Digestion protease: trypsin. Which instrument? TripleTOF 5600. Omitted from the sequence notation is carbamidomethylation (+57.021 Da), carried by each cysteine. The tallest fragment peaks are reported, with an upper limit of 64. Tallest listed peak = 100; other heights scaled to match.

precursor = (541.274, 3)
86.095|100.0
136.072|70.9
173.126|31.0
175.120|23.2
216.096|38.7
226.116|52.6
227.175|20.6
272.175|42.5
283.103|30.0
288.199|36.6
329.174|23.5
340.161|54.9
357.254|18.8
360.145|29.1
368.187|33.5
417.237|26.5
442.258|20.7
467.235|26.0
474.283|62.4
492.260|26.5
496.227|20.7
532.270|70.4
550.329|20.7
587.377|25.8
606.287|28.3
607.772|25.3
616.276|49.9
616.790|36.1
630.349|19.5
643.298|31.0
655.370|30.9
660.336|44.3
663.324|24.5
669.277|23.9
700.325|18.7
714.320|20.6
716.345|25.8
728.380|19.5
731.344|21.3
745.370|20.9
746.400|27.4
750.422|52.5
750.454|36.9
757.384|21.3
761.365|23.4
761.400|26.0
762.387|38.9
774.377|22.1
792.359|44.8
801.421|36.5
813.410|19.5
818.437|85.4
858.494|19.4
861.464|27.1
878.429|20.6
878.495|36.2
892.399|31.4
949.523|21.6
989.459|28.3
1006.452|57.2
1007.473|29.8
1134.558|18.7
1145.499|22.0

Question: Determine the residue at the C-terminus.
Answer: R = arginine.

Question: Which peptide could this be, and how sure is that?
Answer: EGNLVCAQYLWLR
Match probability: 99%
Close rivals: -

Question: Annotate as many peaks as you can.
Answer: 175.120 y1; 288.199 y2; 474.283 y3; 587.377 y4; 750.422 y5; 878.495 y6; 949.523 y7; 861.464 y6-NH3; 283.103 b3-H2O; 86.095 L/I immonium

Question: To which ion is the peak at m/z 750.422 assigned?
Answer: The peak at m/z 750.422 belongs to y5, i.e. the last 5 residues (YLWLR), charge 1+.

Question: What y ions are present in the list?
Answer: y1, y2, y3, y4, y5, y6 and y7.

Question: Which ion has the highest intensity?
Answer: mz=86.095; ion=L/I immonium; description=the immonium ion of leucine or isoleucine

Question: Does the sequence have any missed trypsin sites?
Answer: There are none.